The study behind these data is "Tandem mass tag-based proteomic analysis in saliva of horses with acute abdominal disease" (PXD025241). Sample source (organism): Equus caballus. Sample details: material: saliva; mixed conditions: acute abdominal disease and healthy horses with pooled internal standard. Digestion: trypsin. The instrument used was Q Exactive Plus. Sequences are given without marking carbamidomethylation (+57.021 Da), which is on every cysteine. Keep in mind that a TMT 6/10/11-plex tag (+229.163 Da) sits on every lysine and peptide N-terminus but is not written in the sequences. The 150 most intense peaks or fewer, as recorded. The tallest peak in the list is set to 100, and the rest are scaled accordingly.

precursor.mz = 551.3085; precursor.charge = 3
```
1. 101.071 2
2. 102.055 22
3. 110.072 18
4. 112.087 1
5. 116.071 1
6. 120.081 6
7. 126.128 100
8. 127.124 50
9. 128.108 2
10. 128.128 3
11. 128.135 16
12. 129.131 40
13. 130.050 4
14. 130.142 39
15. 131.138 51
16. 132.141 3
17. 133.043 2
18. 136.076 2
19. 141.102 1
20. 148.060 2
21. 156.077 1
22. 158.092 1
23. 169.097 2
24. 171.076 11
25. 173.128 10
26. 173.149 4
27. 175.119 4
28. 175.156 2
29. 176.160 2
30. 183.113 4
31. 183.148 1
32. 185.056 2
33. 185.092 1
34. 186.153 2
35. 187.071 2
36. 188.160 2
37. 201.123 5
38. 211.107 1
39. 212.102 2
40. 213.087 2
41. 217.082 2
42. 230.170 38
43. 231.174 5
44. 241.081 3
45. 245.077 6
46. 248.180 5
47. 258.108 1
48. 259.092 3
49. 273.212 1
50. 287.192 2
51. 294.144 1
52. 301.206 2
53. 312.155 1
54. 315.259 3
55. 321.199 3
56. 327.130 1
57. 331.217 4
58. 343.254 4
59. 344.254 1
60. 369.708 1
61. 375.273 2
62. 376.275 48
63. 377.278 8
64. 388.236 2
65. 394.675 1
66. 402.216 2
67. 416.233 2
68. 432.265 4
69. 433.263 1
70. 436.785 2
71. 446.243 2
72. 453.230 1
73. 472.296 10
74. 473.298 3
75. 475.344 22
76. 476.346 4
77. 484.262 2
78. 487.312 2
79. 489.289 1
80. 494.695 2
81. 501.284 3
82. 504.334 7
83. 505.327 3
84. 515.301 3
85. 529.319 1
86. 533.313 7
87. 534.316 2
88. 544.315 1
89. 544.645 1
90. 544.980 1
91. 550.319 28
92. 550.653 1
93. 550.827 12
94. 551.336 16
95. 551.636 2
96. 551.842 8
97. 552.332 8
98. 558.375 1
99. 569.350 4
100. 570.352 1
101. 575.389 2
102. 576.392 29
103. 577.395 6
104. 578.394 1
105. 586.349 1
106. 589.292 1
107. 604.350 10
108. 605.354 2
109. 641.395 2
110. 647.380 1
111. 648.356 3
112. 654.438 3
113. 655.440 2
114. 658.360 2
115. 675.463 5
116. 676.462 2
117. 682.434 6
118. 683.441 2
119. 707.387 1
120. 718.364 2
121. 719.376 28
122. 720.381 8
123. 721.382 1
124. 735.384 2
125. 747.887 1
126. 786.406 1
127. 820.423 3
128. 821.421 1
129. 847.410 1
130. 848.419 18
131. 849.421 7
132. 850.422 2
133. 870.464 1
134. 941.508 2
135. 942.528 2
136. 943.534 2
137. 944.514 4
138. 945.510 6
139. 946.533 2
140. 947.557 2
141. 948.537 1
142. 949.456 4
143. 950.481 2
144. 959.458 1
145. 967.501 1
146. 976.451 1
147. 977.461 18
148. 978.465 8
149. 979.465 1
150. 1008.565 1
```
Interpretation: TTTADEEVTVK
Probability: 0.99
Elemental formula: C65[13C]8H124N14[15N]2O26; Calculated monoisotopic mass: 1650.9082 Da; Precursor error: -2.7 ppm; Matched intensity: 68%; Bonds covered: 10 of 10; Protein: Prolactin-inducible protein homolog (PIP, F6V6R7); Location: 45-55; Species: Equus caballus; Measured neutral mass: 1650.904 Da; Peptide ends: one end was not made by the enzyme
Annotation: 102.055: imm E, 126.128: reporter ion, 127.124: reporter ion, 128.128: reporter ion, 128.135: reporter ion, 129.131: reporter ion, 130.142: reporter ion, 131.138: reporter ion, 132.141: reporter ion isotope, 173.128: internal VT-CO, 183.113: internal VT-H2O, 187.071: internal AD, 201.123: internal VT, 217.082: internal DE-CO, 230.170: intact tag, 231.174: intact tag isotope, 241.081: internal EE-H2O, 245.077: internal DE, 259.092: internal EE, 331.217: b1, 376.275: y1, 377.278: y1 isotope, 432.265: b2, 475.344: y2, 476.346: y2 isotope, 515.301: b3-H2O, 533.313: b3, 534.316: b3 isotope, 558.375: y3-H2O, 576.392: y3, 577.395: y3 isotope, 578.394: y3 2nd isotope, 604.350: b4, 605.354: b4 isotope, 675.463: y4, 676.462: y4 isotope, 719.376: b5, 720.381: b5 isotope, 721.382: b5 2nd isotope, 820.423: a6, 821.421: a6 isotope, 848.419: b6, 849.421: b6 isotope, 850.422: b6 2nd isotope, 959.458: b7-H2O, 977.461: b7, 978.465: b7 isotope, 979.465: b7 2nd isotope